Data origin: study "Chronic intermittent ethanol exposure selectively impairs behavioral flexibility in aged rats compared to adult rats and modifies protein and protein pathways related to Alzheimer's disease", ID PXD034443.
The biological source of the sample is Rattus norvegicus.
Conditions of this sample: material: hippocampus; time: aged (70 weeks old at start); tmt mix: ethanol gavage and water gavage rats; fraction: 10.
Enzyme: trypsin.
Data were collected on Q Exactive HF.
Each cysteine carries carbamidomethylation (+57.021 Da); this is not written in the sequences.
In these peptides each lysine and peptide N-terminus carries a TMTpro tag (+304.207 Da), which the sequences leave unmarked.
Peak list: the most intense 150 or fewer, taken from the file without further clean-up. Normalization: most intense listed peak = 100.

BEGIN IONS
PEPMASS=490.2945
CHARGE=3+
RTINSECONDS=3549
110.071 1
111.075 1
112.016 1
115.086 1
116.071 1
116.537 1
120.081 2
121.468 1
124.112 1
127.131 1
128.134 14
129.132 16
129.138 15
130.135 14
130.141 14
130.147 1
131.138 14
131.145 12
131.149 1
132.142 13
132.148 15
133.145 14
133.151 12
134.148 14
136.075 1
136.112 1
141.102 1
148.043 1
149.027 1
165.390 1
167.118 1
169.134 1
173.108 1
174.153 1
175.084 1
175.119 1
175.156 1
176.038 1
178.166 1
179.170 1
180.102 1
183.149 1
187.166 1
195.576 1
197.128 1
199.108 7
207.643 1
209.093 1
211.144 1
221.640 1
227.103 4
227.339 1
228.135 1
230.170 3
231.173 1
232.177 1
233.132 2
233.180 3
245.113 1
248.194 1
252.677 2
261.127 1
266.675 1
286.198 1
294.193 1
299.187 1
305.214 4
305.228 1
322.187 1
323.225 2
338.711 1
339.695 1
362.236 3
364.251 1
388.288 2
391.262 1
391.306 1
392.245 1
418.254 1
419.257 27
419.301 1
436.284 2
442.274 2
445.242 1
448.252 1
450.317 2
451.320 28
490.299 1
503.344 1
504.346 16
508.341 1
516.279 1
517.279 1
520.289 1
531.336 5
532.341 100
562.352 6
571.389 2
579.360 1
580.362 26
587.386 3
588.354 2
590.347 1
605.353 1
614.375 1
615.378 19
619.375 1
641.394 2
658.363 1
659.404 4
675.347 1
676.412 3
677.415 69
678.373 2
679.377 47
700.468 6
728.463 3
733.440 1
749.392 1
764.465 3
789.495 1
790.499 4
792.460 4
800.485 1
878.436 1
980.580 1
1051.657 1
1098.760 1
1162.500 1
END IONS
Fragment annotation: 451.320 -> y1, 580.362 -> y2, 677.415 -> y3, 790.499 -> y4, 362.236 -> b1, 419.257 -> b2, 532.341 -> b3, 679.377 -> b4, 792.460 -> b5, 562.352 -> y2-H2O, 659.404 -> y3-H2O, 615.378 -> b4-CH4SO, 728.463 -> b5-CH4SO, 391.262 -> a2, 504.346 -> a3, 764.465 -> a5, 183.149 -> internal-LP-CO, 199.108 -> internal-PE-CO, 209.093 -> internal-PE-H2O, 211.144 -> internal-LP, 227.103 -> internal-PE, 233.132 -> internal-IM[Oxidation]-CO, 261.127 -> internal-IM[Oxidation], 305.214 -> tag ion, 127.131 -> tag reporter, 128.134 -> tag reporter, 129.132 -> tag reporter, 129.138 -> tag reporter, 130.135 -> tag reporter, 130.141 -> tag reporter, 130.147 -> tag reporter, 131.138 -> tag reporter, 131.145 -> tag reporter, 131.149 -> tag reporter, 132.142 -> tag reporter, 132.148 -> tag reporter, 133.145 -> tag reporter, 133.151 -> tag reporter, 134.148 -> tag reporter
ID: GGIM[Oxidation]LPEK (secure)
Modified residues: oxidation on M4
Elemental formula: C53[13C]14H115N11[15N]4O18S
Calculated mass: 1467.8616 Da
Mass error: +0.0 ppm
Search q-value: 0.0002
Protein match: 10 kDa heat shock protein, mitochondrial (Hspe1, P26772)
Measured neutral mass: 1467.862 Da
Residues whose order the peaks leave open: none